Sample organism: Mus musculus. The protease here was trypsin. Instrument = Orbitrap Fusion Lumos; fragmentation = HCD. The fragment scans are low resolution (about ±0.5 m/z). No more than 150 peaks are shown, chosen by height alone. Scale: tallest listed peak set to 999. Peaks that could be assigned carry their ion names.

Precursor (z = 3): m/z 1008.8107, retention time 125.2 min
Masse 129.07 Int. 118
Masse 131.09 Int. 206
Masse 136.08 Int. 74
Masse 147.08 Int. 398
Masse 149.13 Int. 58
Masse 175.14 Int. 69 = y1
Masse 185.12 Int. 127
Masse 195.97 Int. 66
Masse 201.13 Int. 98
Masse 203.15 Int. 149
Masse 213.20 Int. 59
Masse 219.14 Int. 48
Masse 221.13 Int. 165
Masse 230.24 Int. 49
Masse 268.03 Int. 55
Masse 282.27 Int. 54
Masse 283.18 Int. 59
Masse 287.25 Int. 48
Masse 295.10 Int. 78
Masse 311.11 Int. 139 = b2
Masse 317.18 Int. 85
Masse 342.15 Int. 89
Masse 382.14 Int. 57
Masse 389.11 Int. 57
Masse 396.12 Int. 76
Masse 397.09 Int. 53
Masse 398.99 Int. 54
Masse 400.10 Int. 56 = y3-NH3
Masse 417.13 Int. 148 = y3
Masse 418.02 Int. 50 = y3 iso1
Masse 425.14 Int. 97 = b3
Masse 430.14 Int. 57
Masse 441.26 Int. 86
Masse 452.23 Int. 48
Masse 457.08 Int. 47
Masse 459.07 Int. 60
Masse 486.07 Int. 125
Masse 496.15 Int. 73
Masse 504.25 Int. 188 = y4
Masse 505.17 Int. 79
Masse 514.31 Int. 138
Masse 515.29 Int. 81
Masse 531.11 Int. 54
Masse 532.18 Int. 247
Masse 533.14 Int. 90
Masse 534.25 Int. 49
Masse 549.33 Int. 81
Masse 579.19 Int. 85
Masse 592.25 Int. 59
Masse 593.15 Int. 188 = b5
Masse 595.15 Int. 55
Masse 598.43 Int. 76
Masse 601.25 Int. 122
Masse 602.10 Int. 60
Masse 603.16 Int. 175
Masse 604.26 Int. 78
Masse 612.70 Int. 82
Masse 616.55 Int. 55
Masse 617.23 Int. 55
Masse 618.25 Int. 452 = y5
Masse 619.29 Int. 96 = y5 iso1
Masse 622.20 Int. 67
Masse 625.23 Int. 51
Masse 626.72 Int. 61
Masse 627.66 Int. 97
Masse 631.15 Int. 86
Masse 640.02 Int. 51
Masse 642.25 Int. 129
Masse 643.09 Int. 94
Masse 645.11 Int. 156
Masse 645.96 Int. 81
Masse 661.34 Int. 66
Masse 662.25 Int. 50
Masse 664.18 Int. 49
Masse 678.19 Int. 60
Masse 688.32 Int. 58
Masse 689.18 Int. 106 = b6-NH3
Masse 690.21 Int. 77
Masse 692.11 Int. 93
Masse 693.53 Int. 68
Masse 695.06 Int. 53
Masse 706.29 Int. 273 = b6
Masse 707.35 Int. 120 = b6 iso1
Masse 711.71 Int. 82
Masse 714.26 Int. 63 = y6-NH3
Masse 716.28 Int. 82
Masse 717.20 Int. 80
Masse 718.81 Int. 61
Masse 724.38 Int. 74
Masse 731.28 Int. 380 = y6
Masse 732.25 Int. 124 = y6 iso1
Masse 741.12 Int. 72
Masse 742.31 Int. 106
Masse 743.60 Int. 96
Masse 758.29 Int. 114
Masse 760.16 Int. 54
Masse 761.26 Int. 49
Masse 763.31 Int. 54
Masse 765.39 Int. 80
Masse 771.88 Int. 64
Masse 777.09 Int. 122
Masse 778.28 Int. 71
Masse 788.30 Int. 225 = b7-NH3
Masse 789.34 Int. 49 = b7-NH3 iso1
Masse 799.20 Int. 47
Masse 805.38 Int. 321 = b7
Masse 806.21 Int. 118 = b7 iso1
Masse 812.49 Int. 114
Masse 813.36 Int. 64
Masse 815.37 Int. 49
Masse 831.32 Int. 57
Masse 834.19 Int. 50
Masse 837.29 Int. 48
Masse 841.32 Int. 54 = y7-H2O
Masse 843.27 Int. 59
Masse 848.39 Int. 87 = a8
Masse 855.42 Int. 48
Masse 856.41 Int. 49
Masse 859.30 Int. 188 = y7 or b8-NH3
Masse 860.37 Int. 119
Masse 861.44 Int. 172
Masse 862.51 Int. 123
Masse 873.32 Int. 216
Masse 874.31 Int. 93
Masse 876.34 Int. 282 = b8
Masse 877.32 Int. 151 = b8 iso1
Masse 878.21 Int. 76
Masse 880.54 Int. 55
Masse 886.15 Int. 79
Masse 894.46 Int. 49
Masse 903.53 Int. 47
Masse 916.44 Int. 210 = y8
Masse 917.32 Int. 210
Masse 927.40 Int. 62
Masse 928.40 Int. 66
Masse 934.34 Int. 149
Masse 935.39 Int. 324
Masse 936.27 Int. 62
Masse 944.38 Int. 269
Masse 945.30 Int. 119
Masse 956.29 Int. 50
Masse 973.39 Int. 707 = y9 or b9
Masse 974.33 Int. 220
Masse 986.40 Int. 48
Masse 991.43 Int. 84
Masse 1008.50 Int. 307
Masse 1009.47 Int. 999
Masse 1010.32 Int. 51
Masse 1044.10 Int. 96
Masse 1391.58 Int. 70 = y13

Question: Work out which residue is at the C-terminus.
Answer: R = arginine.

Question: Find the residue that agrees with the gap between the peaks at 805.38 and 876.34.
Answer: Gap: 70.96 | Match: alanine (A) | Residue mass: 71.04

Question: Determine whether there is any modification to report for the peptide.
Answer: Yes; oxidation on M2.

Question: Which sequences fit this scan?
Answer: YM[Oxidation]NPAIVAPDGFDIIDMTAGGQINSNQR - near certain